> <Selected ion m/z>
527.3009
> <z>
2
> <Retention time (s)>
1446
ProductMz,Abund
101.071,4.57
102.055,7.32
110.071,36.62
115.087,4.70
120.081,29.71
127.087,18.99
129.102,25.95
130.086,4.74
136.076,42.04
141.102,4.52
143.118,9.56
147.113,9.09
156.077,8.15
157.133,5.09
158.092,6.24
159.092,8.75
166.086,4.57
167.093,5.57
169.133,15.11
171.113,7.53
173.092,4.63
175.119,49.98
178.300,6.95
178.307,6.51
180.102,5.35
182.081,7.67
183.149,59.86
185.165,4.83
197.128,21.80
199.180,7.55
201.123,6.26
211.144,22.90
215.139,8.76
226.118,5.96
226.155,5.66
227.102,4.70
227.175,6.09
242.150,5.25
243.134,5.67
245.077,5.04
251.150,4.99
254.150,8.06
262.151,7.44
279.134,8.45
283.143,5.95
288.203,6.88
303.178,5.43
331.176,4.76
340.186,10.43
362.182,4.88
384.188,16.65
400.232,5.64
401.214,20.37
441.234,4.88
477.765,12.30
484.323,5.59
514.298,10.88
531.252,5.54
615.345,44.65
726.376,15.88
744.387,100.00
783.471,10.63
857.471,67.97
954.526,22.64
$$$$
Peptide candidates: {"VPIQ[Deamidated]TLPER": "firm, 99%"}
PTMs: deamidation on Q4 | Chemical formula: C47H80N12O15 | Calculated monoisotopic mass: 1052.5866 Da | Share of listed intensity explained: 57% | Neutral mass: 1052.587 Da
Labelled peaks:
mz,ion
175.119,y1
401.214,y3
514.298,y4
615.345,y5
744.387,y6
857.471,y7
954.526,y8
477.765,y8(2+)
197.128,b2
158.092,y1-17
384.188,y3-17
726.376,y6-18
169.133,a2
183.149,internal PI-28
211.144,internal PI
215.139,internal TL
227.102,internal PE
243.134,internal IQ[Deamidated]
340.186,internal PIQ[Deamidated]
441.234,internal PIQ[Deamidated]T
102.055,imm E

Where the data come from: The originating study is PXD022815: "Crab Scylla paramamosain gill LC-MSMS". Sample from Scylla paramamosain. Proteolysis: trypsin. The instrument in this experiment was Orbitrap Fusion Lumos; ions were fragmented by HCD.